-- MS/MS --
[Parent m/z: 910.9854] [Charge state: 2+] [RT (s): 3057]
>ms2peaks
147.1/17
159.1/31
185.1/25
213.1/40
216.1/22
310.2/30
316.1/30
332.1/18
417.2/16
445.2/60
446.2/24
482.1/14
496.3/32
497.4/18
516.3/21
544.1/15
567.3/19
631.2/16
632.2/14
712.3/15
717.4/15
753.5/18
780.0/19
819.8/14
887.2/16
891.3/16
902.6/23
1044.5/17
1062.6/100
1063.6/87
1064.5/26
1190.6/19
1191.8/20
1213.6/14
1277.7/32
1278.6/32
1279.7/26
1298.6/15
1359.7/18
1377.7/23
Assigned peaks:
147.1 → y1+
159.1 → W immonium
185.1 → a2+
213.1 → b2+
310.2 → y2+
316.1 → b3+
417.2 → a4+
445.2 → b4+
446.2 → b4+ M+1
496.3 → y3+
516.3 → a5+
544.1 → b5+
631.2 → b6+
753.5 → y13++
1044.5 → y9-H2O+
1062.6 → y9+
1190.6 → y10+
1277.7 → y11+
1359.7 → y12-NH3+
Possible identities:
1. LVCEVSKPGAEVIWYK (99%)
Elemental formula: C85H133N19O23S | Error: +1.1 ppm | Matched intensity: 55% | Bonds covered: 9 of 15 | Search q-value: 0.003 | Protein match: Titin (TTN, Q8WZ42)

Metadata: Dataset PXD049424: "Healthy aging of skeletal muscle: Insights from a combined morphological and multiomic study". Species sampled: Homo sapiens. Experimental condition: material: skeletal muscle biopsy; clinical group: healthy (no neuromuscular disorder); extract: whole tissue protein lysate, tryptic digest. The proteins underwent trypsin digestion. Run on Orbitrap Fusion Lumos, fragmented with HCD. Low-resolution MS/MS; allow 0.5 m/z on fragment masses.